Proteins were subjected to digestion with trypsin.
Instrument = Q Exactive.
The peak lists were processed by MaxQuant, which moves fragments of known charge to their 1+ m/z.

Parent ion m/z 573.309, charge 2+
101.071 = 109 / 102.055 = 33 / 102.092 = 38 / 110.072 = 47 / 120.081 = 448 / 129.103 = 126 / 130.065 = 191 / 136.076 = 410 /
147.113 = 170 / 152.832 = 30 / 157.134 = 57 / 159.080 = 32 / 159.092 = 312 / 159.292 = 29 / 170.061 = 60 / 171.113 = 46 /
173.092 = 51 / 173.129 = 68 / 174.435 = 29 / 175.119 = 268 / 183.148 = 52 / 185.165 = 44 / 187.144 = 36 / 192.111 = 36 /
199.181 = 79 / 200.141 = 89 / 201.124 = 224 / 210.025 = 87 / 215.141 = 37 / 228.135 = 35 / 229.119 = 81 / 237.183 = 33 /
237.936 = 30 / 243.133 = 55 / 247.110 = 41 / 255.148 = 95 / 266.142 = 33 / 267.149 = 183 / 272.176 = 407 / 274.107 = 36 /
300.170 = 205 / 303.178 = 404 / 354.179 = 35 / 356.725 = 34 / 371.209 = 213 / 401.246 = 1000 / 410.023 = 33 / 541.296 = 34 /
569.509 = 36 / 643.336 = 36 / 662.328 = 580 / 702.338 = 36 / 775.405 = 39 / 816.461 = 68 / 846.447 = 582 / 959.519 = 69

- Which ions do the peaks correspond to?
  101.071 = Imm-Q | 120.081 = Imm-F | 159.092 = Imm-W | 175.119 = y1 | 272.176 = a2 | 300.170 = b2 | 303.178 = y2 | 371.209 = b3 | 662.328 = y5 | 775.405 = y6 | 846.447 = y7 | 959.519 = y8

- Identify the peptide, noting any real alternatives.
  WLALPFDQR
Certainty: firm, 99%